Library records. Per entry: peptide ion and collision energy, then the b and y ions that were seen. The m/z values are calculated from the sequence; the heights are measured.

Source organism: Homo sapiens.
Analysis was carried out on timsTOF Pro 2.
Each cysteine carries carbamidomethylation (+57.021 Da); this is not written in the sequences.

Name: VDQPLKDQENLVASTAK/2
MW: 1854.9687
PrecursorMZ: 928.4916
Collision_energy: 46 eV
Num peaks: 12
343.161 500 b3
477.267 999 y5
553.298 993 b5
576.335 321 y6
796.420 562 b7
803.462 597 y8
924.479 505 b8
932.505 230 y9
1053.521 212 b9
1060.563 126 y10
1167.564 212 b10
1175.590 333 y11

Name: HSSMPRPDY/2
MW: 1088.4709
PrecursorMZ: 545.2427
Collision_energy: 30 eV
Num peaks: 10
312.130 69 b3
394.161 716 y3
443.171 434 b4
540.224 792 b5
550.262 320 y4
647.315 641 y5
696.325 390 b6
778.355 320 y6
865.387 390 y7
952.419 999 y8

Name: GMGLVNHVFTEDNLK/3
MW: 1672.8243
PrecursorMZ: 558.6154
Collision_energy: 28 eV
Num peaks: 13
483.251 510 y8++
551.780 530 y9++
608.801 504 y10++
618.309 141 y5
658.336 848 y11++
714.878 605 y12++
719.357 999 y6
743.388 908 y13++
808.413 343 b8
866.425 429 y7
965.494 651 y8
1102.553 358 y9
1315.664 363 y11